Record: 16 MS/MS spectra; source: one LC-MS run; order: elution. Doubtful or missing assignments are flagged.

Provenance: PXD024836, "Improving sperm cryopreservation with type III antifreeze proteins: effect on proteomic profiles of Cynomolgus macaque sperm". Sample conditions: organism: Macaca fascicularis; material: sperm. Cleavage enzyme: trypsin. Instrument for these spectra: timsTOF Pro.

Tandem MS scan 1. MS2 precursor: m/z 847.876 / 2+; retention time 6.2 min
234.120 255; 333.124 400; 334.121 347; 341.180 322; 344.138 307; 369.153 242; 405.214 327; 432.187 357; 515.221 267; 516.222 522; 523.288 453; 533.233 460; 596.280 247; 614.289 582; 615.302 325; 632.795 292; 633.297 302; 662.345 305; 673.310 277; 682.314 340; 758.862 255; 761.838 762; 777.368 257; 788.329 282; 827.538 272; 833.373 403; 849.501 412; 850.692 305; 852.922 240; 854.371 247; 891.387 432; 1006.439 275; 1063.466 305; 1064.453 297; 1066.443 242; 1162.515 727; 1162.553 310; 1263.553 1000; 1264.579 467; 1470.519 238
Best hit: ATC[Carbamidomethyl]VTVGDDNEETKR (0.95)
Modifications: carbamidomethylation on C3; Molecular formula: C66H111N21O29S; Bond coverage: 7 of 14
Fragment ions:
234.120 255 = ?; 333.124 400 = b3; 334.121 347 = ?; 341.180 322 = ?; 344.138 307 = ?; 369.153 242 = ?; 405.214 327 = ?; 432.187 357 = b4; 515.221 267 = b5-18; 516.222 522 = ?; 523.288 453 = ?; 533.233 460 = b5; 596.280 247 = ?; 614.289 582 = b6-18; 615.302 325 = ?; 632.795 292 = ?; 633.297 302 = ?; 662.345 305 = y5; 673.310 277 = y12-17^2; 682.314 340 = ?; 758.862 255 = ?; 761.838 762 = y13^2; 777.368 257 = ?; 788.329 282 = ?; 827.538 272 = ?; 833.373 403 = ?; 849.501 412 = ?; 850.692 305 = ?; 852.922 240 = ?; 854.371 247 = ?; 891.387 432 = ?; 1006.439 275 = y8; 1063.466 305 = y9; 1064.453 297 = ?; 1066.443 242 = ?; 1162.515 727 = y10; 1162.553 310 = ?; 1263.553 1000 = y11; 1264.579 467 = ?; 1470.519 238 = ?

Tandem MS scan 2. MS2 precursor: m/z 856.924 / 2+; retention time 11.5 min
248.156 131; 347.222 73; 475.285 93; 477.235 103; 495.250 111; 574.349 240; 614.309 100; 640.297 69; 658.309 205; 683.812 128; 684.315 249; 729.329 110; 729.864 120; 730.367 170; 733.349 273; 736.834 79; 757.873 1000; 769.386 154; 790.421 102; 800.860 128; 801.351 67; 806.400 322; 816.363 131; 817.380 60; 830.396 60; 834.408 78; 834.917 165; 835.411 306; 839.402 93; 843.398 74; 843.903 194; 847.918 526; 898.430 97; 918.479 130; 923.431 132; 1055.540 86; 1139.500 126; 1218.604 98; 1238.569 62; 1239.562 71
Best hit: TPGPAAYHQTDVQVTK (0.99)
Modifications: none; Molecular formula: C75H117N21O25; Bond coverage: 10 of 15
Fragment ions:
248.156 131 = y2; 347.222 73 = y3; 475.285 93 = y4; 477.235 103 = b6-18; 495.250 111 = b6; 574.349 240 = y5; 614.309 100 = ?; 640.297 69 = b7-18; 658.309 205 = b7; 683.812 128 = b13^2; 684.315 249 = ?; 729.329 110 = ?; 729.864 120 = ?; 730.367 170 = ?; 733.349 273 = b14^2; 736.834 79 = ?; 757.873 1000 = y14^2; 769.386 154 = ?; 790.421 102 = y7; 800.860 128 = ?; 801.351 67 = ?; 806.400 322 = y15^2; 816.363 131 = ?; 817.380 60 = ?; 830.396 60 = ?; 834.408 78 = ?; 834.917 165 = ?; 835.411 306 = ?; 839.402 93 = ?; 843.398 74 = ?; 843.903 194 = ?; 847.918 526 = precursor-18^2; 898.430 97 = ?; 918.479 130 = y8; 923.431 132 = b9; 1055.540 86 = y9; 1139.500 126 = b11; 1218.604 98 = y10; 1238.569 62 = b12; 1239.562 71 = b12+i

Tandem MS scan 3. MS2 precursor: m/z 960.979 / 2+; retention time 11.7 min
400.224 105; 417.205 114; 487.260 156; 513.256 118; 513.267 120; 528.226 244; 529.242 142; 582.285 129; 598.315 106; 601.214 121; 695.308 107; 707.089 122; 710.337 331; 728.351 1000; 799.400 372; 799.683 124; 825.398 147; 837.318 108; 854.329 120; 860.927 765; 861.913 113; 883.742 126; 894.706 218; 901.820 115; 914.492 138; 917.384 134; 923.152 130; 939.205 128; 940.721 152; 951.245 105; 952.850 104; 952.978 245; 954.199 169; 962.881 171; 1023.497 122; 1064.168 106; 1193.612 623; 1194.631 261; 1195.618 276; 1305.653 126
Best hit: VTPSQSQPPVTPSQSQPR (0.90)
Modifications: none; Molecular formula: C81H133N25O29; Bond coverage: 7 of 17
Fragment ions:
400.224 105 = y3; 417.205 114 = ?; 487.260 156 = y4; 513.256 118 = ?; 513.267 120 = b5; 528.226 244 = ?; 529.242 142 = ?; 582.285 129 = b6-18; 598.315 106 = ?; 601.214 121 = ?; 695.308 107 = ?; 707.089 122 = ?; 710.337 331 = b7-18; 728.351 1000 = b7; 799.400 372 = y7; 799.683 124 = ?; 825.398 147 = b8; 837.318 108 = ?; 854.329 120 = ?; 860.927 765 = y16^2; 861.913 113 = ?; 883.742 126 = ?; 894.706 218 = ?; 901.820 115 = ?; 914.492 138 = ?; 917.384 134 = ?; 923.152 130 = ?; 939.205 128 = ?; 940.721 152 = ?; 951.245 105 = ?; 952.850 104 = ?; 952.978 245 = ?; 954.199 169 = ?; 962.881 171 = ?; 1023.497 122 = ?; 1064.168 106 = ?; 1193.612 623 = y11; 1194.631 261 = ?; 1195.618 276 = ?; 1305.653 126 = ?

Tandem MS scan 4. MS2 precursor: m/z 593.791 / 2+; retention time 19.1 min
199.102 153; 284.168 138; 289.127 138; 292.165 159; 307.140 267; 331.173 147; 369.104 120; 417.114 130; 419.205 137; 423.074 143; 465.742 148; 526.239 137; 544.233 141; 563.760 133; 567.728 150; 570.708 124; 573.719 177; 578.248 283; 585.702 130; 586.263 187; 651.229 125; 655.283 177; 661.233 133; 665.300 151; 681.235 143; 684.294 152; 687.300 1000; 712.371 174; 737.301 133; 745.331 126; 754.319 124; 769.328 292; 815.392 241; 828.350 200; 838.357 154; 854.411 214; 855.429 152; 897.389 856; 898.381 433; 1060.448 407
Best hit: [Gln->pyro-Glu]-QFIKPDGENR (0.90)
Modifications: cyclisation to pyroglutamate on the N-terminus; Molecular formula: C52H79N15O17; Bond coverage: 3 of 9
Fragment ions:
199.102 153 = ?; 284.168 138 = ?; 289.127 138 = ?; 292.165 159 = ?; 307.140 267 = ?; 331.173 147 = ?; 369.104 120 = ?; 417.114 130 = ?; 419.205 137 = ?; 423.074 143 = ?; 465.742 148 = ?; 526.239 137 = ?; 544.233 141 = ?; 563.760 133 = ?; 567.728 150 = ?; 570.708 124 = ?; 573.719 177 = ?; 578.248 283 = ?; 585.702 130 = ?; 586.263 187 = ?; 651.229 125 = ?; 655.283 177 = ?; 661.233 133 = ?; 665.300 151 = ?; 681.235 143 = ?; 684.294 152 = ?; 687.300 1000 = y6; 712.371 174 = b6; 737.301 133 = ?; 745.331 126 = ?; 754.319 124 = ?; 769.328 292 = ?; 815.392 241 = y7; 828.350 200 = ?; 838.357 154 = ?; 854.411 214 = ?; 855.429 152 = ?; 897.389 856 = ?; 898.381 433 = ?; 1060.448 407 = ?

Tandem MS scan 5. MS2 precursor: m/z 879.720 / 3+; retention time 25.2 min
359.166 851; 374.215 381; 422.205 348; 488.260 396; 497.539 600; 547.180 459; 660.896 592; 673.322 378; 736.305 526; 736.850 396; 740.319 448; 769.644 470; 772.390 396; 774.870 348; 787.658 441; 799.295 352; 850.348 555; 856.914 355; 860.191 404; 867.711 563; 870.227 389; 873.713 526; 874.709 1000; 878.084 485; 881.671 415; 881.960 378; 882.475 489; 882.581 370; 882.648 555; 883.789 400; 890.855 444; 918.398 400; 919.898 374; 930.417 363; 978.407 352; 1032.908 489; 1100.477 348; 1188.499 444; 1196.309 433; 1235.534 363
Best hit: RSDKGEEQC[Carbamidomethyl]QDHQELDFISGMK (0.90)
Modifications: carbamidomethylation on C9; Molecular formula: C107H169N33O41S2; Bond coverage: 6 of 21
Fragment ions:
359.166 851 = b3; 374.215 381 = ?; 422.205 348 = y4; 488.260 396 = ?; 497.539 600 = ?; 547.180 459 = int EEQC[Carbamidomethyl]; 660.896 592 = ?; 673.322 378 = b6; 736.305 526 = ?; 736.850 396 = ?; 740.319 448 = ?; 769.644 470 = ?; 772.390 396 = ?; 774.870 348 = ?; 787.658 441 = ?; 799.295 352 = ?; 850.348 555 = ?; 856.914 355 = ?; 860.191 404 = ?; 867.711 563 = ?; 870.227 389 = ?; 873.713 526 = precursor-18^3; 874.709 1000 = ?; 878.084 485 = ?; 881.671 415 = ?; 881.960 378 = ?; 882.475 489 = ?; 882.581 370 = ?; 882.648 555 = ?; 883.789 400 = ?; 890.855 444 = ?; 918.398 400 = y15^2; 919.898 374 = ?; 930.417 363 = b8; 978.407 352 = b16^2; 1032.908 489 = ?; 1100.477 348 = ?; 1188.499 444 = y20-18^2; 1196.309 433 = ?; 1235.534 363 = ?

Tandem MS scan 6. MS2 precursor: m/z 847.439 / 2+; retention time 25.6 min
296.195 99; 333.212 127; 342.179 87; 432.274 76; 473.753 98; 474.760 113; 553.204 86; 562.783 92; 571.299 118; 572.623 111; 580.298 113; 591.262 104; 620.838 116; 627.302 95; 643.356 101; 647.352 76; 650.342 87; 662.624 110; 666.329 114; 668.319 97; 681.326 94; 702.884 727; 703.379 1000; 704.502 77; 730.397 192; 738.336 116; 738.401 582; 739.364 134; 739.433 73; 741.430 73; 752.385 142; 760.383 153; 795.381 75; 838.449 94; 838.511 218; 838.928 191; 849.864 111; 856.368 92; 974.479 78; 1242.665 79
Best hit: SMAPGFQHVGHLVSVK (0.90)
Modifications: none; Molecular formula: C76H120N22O20S; Bond coverage: 7 of 15
Fragment ions:
296.195 99 = ?; 333.212 127 = y3; 342.179 87 = ?; 432.274 76 = y4; 473.753 98 = ?; 474.760 113 = ?; 553.204 86 = ?; 562.783 92 = ?; 571.299 118 = ?; 572.623 111 = ?; 580.298 113 = ?; 591.262 104 = b6; 620.838 116 = ?; 627.302 95 = ?; 643.356 101 = ?; 647.352 76 = ?; 650.342 87 = ?; 662.624 110 = ?; 666.329 114 = int PGFQHV; 668.319 97 = ?; 681.326 94 = b13^2; 702.884 727 = y13^2; 703.379 1000 = ?; 704.502 77 = ?; 730.397 192 = ?; 738.336 116 = ?; 738.401 582 = y14^2; 739.364 134 = ?; 739.433 73 = y7; 741.430 73 = ?; 752.385 142 = ?; 760.383 153 = ?; 795.381 75 = ?; 838.449 94 = precursor-18^2; 838.511 218 = y8; 838.928 191 = precursor-17^2; 849.864 111 = ?; 856.368 92 = b8; 974.479 78 = ?; 1242.665 79 = ?

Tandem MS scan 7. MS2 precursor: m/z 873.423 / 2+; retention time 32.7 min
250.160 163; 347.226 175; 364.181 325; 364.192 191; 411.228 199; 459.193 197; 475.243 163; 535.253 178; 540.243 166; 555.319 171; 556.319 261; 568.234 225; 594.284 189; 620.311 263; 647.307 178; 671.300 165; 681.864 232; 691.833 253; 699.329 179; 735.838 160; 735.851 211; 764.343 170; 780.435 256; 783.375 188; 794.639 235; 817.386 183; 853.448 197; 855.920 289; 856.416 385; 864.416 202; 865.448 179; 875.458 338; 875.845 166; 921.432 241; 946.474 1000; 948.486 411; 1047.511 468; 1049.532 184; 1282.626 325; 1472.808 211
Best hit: IYSTSFTPMYHAVTK (0.90)
Modifications: none; Molecular formula: C81H120N18O23S; Bond coverage: 5 of 14
Fragment ions:
250.160 163 = ?; 347.226 175 = y3; 364.181 325 = b3; 364.192 191 = ?; 411.228 199 = ?; 459.193 197 = ?; 475.243 163 = ?; 535.253 178 = ?; 540.243 166 = ?; 555.319 171 = y5; 556.319 261 = ?; 568.234 225 = ?; 594.284 189 = ?; 620.311 263 = ?; 647.307 178 = ?; 671.300 165 = ?; 681.864 232 = ?; 691.833 253 = y12^2; 699.329 179 = b6; 735.838 160 = ?; 735.851 211 = ?; 764.343 170 = ?; 780.435 256 = ?; 783.375 188 = ?; 794.639 235 = ?; 817.386 183 = ?; 853.448 197 = ?; 855.920 289 = ?; 856.416 385 = ?; 864.416 202 = precursor-18^2; 865.448 179 = ?; 875.458 338 = ?; 875.845 166 = ?; 921.432 241 = ?; 946.474 1000 = y8; 948.486 411 = ?; 1047.511 468 = y9; 1049.532 184 = ?; 1282.626 325 = ?; 1472.808 211 = ?

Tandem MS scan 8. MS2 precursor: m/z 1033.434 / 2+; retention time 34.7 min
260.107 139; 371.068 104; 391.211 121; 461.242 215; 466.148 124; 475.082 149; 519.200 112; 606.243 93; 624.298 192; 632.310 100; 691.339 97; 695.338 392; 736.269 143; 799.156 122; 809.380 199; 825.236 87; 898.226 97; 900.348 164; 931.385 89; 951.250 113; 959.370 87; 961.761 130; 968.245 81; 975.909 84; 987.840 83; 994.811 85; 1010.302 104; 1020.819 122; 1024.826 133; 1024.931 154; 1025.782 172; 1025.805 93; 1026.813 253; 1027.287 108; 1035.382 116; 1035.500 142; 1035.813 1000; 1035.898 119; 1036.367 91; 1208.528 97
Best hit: STSSSSSEFEDLNAYASQR (0.90)
Modifications: none; Molecular formula: C84H128N24O37; Bond coverage: 5 of 18
Fragment ions:
260.107 139 = ?; 371.068 104 = ?; 391.211 121 = ?; 461.242 215 = y4; 466.148 124 = ?; 475.082 149 = ?; 519.200 112 = b6-18; 606.243 93 = ?; 624.298 192 = y5; 632.310 100 = ?; 691.339 97 = ?; 695.338 392 = y6; 736.269 143 = ?; 799.156 122 = ?; 809.380 199 = y7; 825.236 87 = ?; 898.226 97 = ?; 900.348 164 = b9; 931.385 89 = ?; 951.250 113 = ?; 959.370 87 = ?; 961.761 130 = ?; 968.245 81 = ?; 975.909 84 = ?; 987.840 83 = ?; 994.811 85 = ?; 1010.302 104 = ?; 1020.819 122 = ?; 1024.826 133 = ?; 1024.931 154 = precursor-17^2; 1025.782 172 = ?; 1025.805 93 = ?; 1026.813 253 = ?; 1027.287 108 = ?; 1035.382 116 = ?; 1035.500 142 = ?; 1035.813 1000 = ?; 1035.898 119 = ?; 1036.367 91 = ?; 1208.528 97 = ?

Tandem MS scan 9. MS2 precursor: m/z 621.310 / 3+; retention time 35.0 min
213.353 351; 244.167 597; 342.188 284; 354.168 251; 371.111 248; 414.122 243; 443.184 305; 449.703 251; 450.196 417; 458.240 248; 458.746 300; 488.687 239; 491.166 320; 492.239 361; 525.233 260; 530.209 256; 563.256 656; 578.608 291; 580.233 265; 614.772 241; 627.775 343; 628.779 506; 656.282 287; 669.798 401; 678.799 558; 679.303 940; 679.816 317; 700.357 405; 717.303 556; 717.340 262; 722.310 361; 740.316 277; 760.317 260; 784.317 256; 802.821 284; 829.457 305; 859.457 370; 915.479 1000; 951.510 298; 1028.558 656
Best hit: IYDAQNELSAATHLTSK (0.60) or another sequence or form (0.40)
Fragment ions:
213.353 351 = ?; 244.167 597 = ?; 342.188 284 = ?; 354.168 251 = ?; 371.111 248 = ?; 414.122 243 = ?; 443.184 305 = ?; 449.703 251 = ?; 450.196 417 = ?; 458.240 248 = y9^2; 458.746 300 = ?; 488.687 239 = ?; 491.166 320 = ?; 492.239 361 = ?; 525.233 260 = ?; 530.209 256 = ?; 563.256 656 = ?; 578.608 291 = ?; 580.233 265 = ?; 614.772 241 = ?; 627.775 343 = ?; 628.779 506 = ?; 656.282 287 = ?; 669.798 401 = ?; 678.799 558 = ?; 679.303 940 = ?; 679.816 317 = ?; 700.357 405 = y13^2; 717.303 556 = ?; 717.340 262 = ?; 722.310 361 = ?; 740.316 277 = ?; 760.317 260 = ?; 784.317 256 = ?; 802.821 284 = ?; 829.457 305 = ?; 859.457 370 = ?; 915.479 1000 = y9; 951.510 298 = ?; 1028.558 656 = y10

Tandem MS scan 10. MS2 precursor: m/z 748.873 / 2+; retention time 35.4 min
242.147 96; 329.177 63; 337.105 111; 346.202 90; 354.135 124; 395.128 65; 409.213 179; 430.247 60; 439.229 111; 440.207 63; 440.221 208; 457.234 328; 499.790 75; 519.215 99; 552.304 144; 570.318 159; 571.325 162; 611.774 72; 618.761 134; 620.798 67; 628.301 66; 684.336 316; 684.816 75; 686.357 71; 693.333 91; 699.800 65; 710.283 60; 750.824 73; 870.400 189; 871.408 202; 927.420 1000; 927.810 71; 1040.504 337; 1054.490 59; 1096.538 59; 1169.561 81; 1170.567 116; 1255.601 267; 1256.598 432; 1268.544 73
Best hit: IQSQIGGEFQSFR (0.99)
Modifications: none; Molecular formula: C66H101N19O21; Bond coverage: 7 of 12
Fragment ions:
242.147 96 = b2; 329.177 63 = b3; 337.105 111 = ?; 346.202 90 = ?; 354.135 124 = ?; 395.128 65 = ?; 409.213 179 = y3; 430.247 60 = ?; 439.229 111 = b4-18; 440.207 63 = b4-17; 440.221 208 = ?; 457.234 328 = b4; 499.790 75 = ?; 519.215 99 = ?; 552.304 144 = b5-18; 570.318 159 = b5; 571.325 162 = ?; 611.774 72 = ?; 618.761 134 = ?; 620.798 67 = ?; 628.301 66 = y11^2; 684.336 316 = y5; 684.816 75 = ?; 686.357 71 = ?; 693.333 91 = ?; 699.800 65 = ?; 710.283 60 = ?; 750.824 73 = ?; 870.400 189 = y7; 871.408 202 = y7+i; 927.420 1000 = y8; 927.810 71 = ?; 1040.504 337 = y9; 1054.490 59 = ?; 1096.538 59 = ?; 1169.561 81 = ?; 1170.567 116 = ?; 1255.601 267 = y11; 1256.598 432 = ?; 1268.544 73 = ?

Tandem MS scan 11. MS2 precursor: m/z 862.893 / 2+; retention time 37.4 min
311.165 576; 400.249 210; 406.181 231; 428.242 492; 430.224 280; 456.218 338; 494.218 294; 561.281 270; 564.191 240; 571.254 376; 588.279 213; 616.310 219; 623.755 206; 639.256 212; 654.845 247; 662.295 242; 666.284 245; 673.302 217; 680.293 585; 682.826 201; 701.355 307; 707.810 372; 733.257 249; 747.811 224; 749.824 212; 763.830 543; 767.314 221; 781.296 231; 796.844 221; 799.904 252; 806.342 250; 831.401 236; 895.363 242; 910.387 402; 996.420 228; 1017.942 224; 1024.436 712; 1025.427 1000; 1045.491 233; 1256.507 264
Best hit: LSQVC[Carbamidomethyl]LNTEWAEM[Oxidation]K (0.90)
Modifications: carbamidomethylation on C5 and oxidation on M13; Molecular formula: C73H117N19O25S2; Bond coverage: 7 of 13
Fragment ions:
311.165 576 = b3-18; 400.249 210 = a4; 406.181 231 = ?; 428.242 492 = b4; 430.224 280 = y4-64; 456.218 338 = ?; 494.218 294 = y4; 561.281 270 = ?; 564.191 240 = ?; 571.254 376 = b5-17; 588.279 213 = b5; 616.310 219 = ?; 623.755 206 = ?; 639.256 212 = ?; 654.845 247 = ?; 662.295 242 = y5-18; 666.284 245 = ?; 673.302 217 = ?; 680.293 585 = y5; 682.826 201 = ?; 701.355 307 = b6; 707.810 372 = ?; 733.257 249 = ?; 747.811 224 = ?; 749.824 212 = ?; 763.830 543 = ?; 767.314 221 = ?; 781.296 231 = ?; 796.844 221 = ?; 799.904 252 = ?; 806.342 250 = y13^2; 831.401 236 = ?; 895.363 242 = ?; 910.387 402 = y7; 996.420 228 = ?; 1017.942 224 = ?; 1024.436 712 = y8; 1025.427 1000 = ?; 1045.491 233 = b9; 1256.507 264 = ?

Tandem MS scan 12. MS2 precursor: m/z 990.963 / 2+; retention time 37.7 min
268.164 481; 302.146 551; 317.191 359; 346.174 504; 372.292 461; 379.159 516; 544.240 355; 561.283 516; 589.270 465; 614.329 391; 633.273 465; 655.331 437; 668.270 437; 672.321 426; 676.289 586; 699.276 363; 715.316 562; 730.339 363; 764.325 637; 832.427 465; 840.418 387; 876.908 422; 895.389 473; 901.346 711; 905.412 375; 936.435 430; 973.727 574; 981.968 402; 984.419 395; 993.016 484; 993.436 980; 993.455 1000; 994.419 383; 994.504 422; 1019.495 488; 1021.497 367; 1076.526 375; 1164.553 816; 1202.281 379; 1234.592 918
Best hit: GPFTWSAASGTSEAQVSAAR (0.90)
Modifications: none; Molecular formula: C85H129N25O30; Bond coverage: 6 of 19
Fragment ions:
268.164 481 = ?; 302.146 551 = b3; 317.191 359 = y3; 346.174 504 = int PFT; 372.292 461 = ?; 379.159 516 = ?; 544.240 355 = ?; 561.283 516 = ?; 589.270 465 = b5; 614.329 391 = y6-17; 633.273 465 = ?; 655.331 437 = ?; 668.270 437 = ?; 672.321 426 = ?; 676.289 586 = ?; 699.276 363 = ?; 715.316 562 = ?; 730.339 363 = ?; 764.325 637 = ?; 832.427 465 = ?; 840.418 387 = ?; 876.908 422 = ?; 895.389 473 = ?; 901.346 711 = ?; 905.412 375 = b9; 936.435 430 = ?; 973.727 574 = ?; 981.968 402 = precursor-18^2; 984.419 395 = ?; 993.016 484 = ?; 993.436 980 = ?; 993.455 1000 = ?; 994.419 383 = ?; 994.504 422 = ?; 1019.495 488 = y10; 1021.497 367 = ?; 1076.526 375 = y11; 1164.553 816 = ?; 1202.281 379 = ?; 1234.592 918 = y13

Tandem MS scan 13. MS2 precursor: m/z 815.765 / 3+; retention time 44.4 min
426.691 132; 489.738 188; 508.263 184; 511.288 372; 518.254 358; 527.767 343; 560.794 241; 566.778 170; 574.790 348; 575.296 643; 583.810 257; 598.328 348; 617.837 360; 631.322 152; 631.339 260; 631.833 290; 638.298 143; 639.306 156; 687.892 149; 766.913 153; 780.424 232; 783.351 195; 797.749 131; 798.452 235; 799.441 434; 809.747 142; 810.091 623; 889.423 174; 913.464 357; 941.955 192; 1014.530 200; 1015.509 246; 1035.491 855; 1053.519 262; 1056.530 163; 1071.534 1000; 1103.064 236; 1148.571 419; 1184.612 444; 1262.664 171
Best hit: GLAMQHPATQILIGTDSISNLHK (0.90)
Modifications: none; Molecular formula: C106H177N31O33S; Bond coverage: 10 of 22
Fragment ions:
426.691 132 = ?; 489.738 188 = ?; 508.263 184 = ?; 511.288 372 = y4; 518.254 358 = b10^2; 527.767 343 = y10-17^2; 560.794 241 = ?; 566.778 170 = ?; 574.790 348 = b11^2; 575.296 643 = ?; 583.810 257 = y11-18^2; 598.328 348 = y5; 617.837 360 = ?; 631.322 152 = ?; 631.339 260 = b12^2; 631.833 290 = ?; 638.298 143 = b6; 639.306 156 = ?; 687.892 149 = b13^2; 766.913 153 = b15^2; 780.424 232 = y7-18; 783.351 195 = ?; 797.749 131 = ?; 798.452 235 = y7; 799.441 434 = ?; 809.747 142 = precursor-18^3; 810.091 623 = precursor-17^3; 889.423 174 = b9-18; 913.464 357 = y8; 941.955 192 = ?; 1014.530 200 = y9; 1015.509 246 = ?; 1035.491 855 = b10; 1053.519 262 = y10-18; 1056.530 163 = ?; 1071.534 1000 = y10; 1103.064 236 = ?; 1148.571 419 = b11; 1184.612 444 = y11; 1262.664 171 = ?

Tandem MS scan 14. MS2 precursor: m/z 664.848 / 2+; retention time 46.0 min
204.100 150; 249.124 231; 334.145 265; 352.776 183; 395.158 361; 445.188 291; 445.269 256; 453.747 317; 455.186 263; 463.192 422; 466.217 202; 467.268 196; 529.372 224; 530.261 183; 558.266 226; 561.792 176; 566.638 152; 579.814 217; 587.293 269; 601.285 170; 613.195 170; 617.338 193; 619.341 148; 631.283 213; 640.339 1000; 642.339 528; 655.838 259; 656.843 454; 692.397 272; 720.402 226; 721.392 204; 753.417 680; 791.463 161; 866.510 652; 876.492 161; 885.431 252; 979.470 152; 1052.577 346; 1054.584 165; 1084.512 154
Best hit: EFWLLGHAEVK (0.90)
Modifications: none; Molecular formula: C64H93N15O16; Bond coverage: 4 of 10
Fragment ions:
204.100 150 = ?; 249.124 231 = a2; 334.145 265 = ?; 352.776 183 = ?; 395.158 361 = ?; 445.188 291 = ?; 445.269 256 = ?; 453.747 317 = ?; 455.186 263 = ?; 463.192 422 = b3; 466.217 202 = ?; 467.268 196 = ?; 529.372 224 = ?; 530.261 183 = ?; 558.266 226 = b4-18; 561.792 176 = ?; 566.638 152 = ?; 579.814 217 = ?; 587.293 269 = ?; 601.285 170 = ?; 613.195 170 = ?; 617.338 193 = ?; 619.341 148 = ?; 631.283 213 = ?; 640.339 1000 = y6; 642.339 528 = ?; 655.838 259 = precursor-18^2; 656.843 454 = ?; 692.397 272 = ?; 720.402 226 = ?; 721.392 204 = ?; 753.417 680 = y7; 791.463 161 = ?; 866.510 652 = ?; 876.492 161 = ?; 885.431 252 = ?; 979.470 152 = ?; 1052.577 346 = y9; 1054.584 165 = ?; 1084.512 154 = ?

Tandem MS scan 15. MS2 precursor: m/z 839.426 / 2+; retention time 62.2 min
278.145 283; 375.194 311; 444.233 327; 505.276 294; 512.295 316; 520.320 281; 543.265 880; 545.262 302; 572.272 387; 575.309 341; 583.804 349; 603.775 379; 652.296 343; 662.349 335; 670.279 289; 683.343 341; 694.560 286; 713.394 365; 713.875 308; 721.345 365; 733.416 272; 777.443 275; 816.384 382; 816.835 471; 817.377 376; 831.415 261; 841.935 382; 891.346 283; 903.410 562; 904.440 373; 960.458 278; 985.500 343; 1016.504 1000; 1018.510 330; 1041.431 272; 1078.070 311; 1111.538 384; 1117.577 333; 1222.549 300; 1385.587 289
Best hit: SFQSLVLSC[Carbamidomethyl]LPDPSK (0.60) or another sequence or form (0.40)
Fragment ions:
278.145 283 = ?; 375.194 311 = ?; 444.233 327 = ?; 505.276 294 = ?; 512.295 316 = ?; 520.320 281 = ?; 543.265 880 = ?; 545.262 302 = b5-18; 572.272 387 = ?; 575.309 341 = ?; 583.804 349 = ?; 603.775 379 = ?; 652.296 343 = ?; 662.349 335 = b6; 670.279 289 = ?; 683.343 341 = ?; 694.560 286 = ?; 713.394 365 = ?; 713.875 308 = y13-17^2; 721.345 365 = ?; 733.416 272 = ?; 777.443 275 = ?; 816.384 382 = y7; 816.835 471 = ?; 817.377 376 = ?; 831.415 261 = ?; 841.935 382 = ?; 891.346 283 = ?; 903.410 562 = y8; 904.440 373 = ?; 960.458 278 = ?; 985.500 343 = ?; 1016.504 1000 = y9; 1018.510 330 = ?; 1041.431 272 = ?; 1078.070 311 = ?; 1111.538 384 = ?; 1117.577 333 = b10-18; 1222.549 300 = ?; 1385.587 289 = ?

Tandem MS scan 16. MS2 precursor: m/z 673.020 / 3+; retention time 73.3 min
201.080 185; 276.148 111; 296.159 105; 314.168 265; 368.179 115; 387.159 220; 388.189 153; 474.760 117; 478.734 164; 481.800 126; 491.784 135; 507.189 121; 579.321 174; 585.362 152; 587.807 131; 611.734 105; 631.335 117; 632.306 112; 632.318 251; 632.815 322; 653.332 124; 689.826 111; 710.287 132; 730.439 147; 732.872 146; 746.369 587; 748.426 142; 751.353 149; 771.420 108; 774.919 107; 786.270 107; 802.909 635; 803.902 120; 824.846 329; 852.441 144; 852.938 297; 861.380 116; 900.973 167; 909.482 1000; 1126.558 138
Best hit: AELVLLDHGLYQFLEEK (0.99)
Modifications: none; Molecular formula: C94H145N21O28; Bond coverage: 9 of 16
Fragment ions:
201.080 185 = ?; 276.148 111 = y2; 296.159 105 = b3-18; 314.168 265 = b3; 368.179 115 = ?; 387.159 220 = ?; 388.189 153 = ?; 474.760 117 = b9^2; 478.734 164 = y7^2; 481.800 126 = ?; 491.784 135 = ?; 507.189 121 = ?; 579.321 174 = ?; 585.362 152 = ?; 587.807 131 = ?; 611.734 105 = ?; 631.335 117 = ?; 632.306 112 = ?; 632.318 251 = y10^2; 632.815 322 = y10^2+i; 653.332 124 = ?; 689.826 111 = y11^2; 710.287 132 = ?; 730.439 147 = ?; 732.872 146 = ?; 746.369 587 = y12^2; 748.426 142 = ?; 751.353 149 = ?; 771.420 108 = ?; 774.919 107 = ?; 786.270 107 = ?; 802.909 635 = y13^2; 803.902 120 = ?; 824.846 329 = ?; 852.441 144 = y14^2; 852.938 297 = ?; 861.380 116 = ?; 900.973 167 = ?; 909.482 1000 = ?; 1126.558 138 = y9